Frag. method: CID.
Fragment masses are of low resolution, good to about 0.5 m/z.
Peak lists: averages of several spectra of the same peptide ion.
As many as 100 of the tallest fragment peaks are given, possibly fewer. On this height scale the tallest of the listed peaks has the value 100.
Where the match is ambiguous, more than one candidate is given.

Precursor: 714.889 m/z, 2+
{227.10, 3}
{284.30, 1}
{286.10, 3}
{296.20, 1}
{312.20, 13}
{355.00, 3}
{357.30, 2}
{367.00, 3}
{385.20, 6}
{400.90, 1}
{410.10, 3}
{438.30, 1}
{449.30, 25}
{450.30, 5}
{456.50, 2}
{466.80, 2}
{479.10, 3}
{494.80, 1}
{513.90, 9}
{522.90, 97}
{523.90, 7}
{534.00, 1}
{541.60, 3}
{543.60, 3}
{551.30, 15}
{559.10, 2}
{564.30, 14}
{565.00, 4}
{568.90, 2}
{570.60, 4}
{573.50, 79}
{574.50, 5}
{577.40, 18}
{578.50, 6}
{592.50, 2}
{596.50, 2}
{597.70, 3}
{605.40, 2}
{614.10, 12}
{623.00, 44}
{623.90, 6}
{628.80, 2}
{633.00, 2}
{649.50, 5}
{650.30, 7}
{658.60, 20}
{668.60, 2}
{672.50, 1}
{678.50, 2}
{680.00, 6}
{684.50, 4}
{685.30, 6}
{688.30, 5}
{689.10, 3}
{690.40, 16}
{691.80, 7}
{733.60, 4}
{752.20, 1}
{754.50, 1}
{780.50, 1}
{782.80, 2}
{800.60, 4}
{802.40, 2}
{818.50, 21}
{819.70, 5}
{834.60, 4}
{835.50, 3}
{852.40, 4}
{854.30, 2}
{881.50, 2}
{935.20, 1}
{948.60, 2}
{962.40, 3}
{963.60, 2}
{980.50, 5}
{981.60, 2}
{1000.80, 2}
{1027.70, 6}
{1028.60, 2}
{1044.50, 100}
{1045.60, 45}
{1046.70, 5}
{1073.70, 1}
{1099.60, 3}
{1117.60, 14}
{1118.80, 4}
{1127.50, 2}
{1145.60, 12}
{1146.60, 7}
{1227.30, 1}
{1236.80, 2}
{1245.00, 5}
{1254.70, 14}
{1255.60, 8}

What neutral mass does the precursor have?
Computed: 1427.763 Da. Method: (m/z − 1.00728) × 2.

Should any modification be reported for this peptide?
No, there is none to report.

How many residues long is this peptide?
Residue count: 12.

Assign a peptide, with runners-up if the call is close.
* IAVTPEQLQHHR, 99%

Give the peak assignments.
{"312.20": "y2", "449.30": "y3", "577.40": "y4", "690.40": "y5", "818.50": "y6", "1044.50": "y8", "522.90": "y8++", "1145.60": "y9", "573.50": "y9++", "623.00": "y10++", "658.60": "y11++", "385.20": "b4", "852.40": "b8", "980.50": "b9", "1117.60": "b10", "1254.70": "b11", "513.90": "y8-H2O++", "564.30": "y9-H2O++", "614.10": "y10-H2O++", "1099.60": "b10-H2O", "357.30": "a4", "450.30": "y3 M+1", "578.50": "y4 M+1", "981.60": "b9 M+1", "1045.60": "y8 M+1", "1146.60": "y9 M+1", "1255.60": "b11 M+1"}

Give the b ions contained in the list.
b4, b8, b9, b10 and b11.

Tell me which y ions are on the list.
y2, y3, y4, y5, y6, y8, y9, y10 and y11.

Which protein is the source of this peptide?
Heat shock protein HslJ (hslJ, P52644), residues 23 to 34.

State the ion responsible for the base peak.
Ion y8 is the peak at m/z 1044.50: the last 8 residues (PEQLQHHR), charge 1+.